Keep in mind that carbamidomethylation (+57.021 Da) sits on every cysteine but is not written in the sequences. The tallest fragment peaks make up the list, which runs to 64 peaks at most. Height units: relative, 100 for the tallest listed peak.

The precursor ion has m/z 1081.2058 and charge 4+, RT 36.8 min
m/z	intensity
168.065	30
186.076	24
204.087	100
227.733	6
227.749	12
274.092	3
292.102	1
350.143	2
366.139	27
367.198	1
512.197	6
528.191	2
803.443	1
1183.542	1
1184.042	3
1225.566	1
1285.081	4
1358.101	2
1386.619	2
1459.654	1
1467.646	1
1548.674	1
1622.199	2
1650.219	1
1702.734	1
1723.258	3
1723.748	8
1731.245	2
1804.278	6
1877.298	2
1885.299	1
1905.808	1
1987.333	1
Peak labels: no ion series assigned
Assignment: no confident match
Measured neutral mass: 4320.794 Da

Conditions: For digestion, trypsin was used. Fragmentation | HCD.